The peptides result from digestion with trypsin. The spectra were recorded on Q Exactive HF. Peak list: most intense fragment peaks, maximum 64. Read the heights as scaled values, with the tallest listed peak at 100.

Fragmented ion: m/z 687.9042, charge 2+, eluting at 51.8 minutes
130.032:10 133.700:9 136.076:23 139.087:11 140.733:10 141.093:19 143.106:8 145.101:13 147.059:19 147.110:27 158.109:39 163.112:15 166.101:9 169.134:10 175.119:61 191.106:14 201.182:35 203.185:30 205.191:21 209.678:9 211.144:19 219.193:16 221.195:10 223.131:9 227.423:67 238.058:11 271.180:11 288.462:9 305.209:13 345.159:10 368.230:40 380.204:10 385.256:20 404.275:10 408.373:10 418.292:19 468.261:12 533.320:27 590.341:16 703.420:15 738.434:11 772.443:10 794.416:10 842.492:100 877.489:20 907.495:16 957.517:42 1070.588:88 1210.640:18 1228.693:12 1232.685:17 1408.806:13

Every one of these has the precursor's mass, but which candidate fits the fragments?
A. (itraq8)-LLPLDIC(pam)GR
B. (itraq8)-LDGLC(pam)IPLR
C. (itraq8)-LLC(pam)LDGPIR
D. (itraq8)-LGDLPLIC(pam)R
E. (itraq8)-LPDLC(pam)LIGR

Candidate B. Looking at matched b and y ions, we get 3 for A, 9 for B, 4 for C, 5 for D and 3 for E.

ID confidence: 90%
Ions assigned: 175.119 -> y1+ +R, 385.256 -> y3+ +PL, 842.492 -> y7+, 957.517 -> y8+ +D, 418.292 -> b1+ +(itraq8)-L, 533.320 -> b2+ +D, 590.341 -> b3+ +G, 703.420 -> b4+ +L, 877.489 -> b5+ +C(pam), 271.180 -> y2-NH3+, 368.230 -> y3-NH3+, 345.159 -> GLC(pam) internal